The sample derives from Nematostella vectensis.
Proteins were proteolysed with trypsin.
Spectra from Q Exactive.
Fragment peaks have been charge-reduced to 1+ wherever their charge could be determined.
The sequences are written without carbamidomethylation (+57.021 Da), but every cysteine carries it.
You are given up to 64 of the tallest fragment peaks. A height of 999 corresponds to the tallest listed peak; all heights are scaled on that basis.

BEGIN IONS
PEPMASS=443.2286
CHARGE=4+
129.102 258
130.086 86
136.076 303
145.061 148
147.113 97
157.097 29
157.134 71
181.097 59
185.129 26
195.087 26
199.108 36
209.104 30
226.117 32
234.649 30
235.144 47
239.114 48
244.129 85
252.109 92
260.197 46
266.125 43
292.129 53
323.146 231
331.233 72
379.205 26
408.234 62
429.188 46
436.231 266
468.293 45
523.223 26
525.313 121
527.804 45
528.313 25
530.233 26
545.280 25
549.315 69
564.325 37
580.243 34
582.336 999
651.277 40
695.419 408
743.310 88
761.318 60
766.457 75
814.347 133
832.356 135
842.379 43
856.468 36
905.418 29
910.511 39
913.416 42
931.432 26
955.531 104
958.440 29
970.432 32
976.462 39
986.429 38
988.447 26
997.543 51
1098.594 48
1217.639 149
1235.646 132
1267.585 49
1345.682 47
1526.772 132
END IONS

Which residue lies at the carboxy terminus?
Lysine, K.

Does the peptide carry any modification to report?
No, there is none to report.

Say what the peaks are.
129.102 is y1-H2O; 130.086 is y1-NH3; 136.076 is imm. Y; 145.061 is b2; 147.113 is y1; 157.097 is int. GV; 157.134 is int. AL-CO; 185.129 is int. AL; 195.087 is int. GH; 209.104 is int. HA; 226.117 is b3-H2O; 234.649 is y4++; 239.114 is int. HT; 244.129 is b3; 252.109 is int. GGH; 260.197 is y2; 266.125 is int. QH; 292.129 is int. YQ; 323.146 is int. GGHA; 331.233 is y3; 379.205 is int. GHAI; 429.188 is int. YQH; 468.293 is y4; 525.313 is y5; 530.233 is int. YQHT; 582.336 is y6; 695.419 is y7; 766.457 is y8; 842.379 is b8-H2O; 910.511 is y10; 986.429 is b10-H2O; 997.543 is y11; 1098.594 is y12; 1217.639 is y13-H2O; 1235.646 is y13; 1526.772 is y15

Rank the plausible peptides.
1) SGVYQHTSGSALGGHAIK: 99%

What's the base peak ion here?
Ion y6 is the peak at m/z 582.336: the last 6 residues (GGHAIK), charge 1+.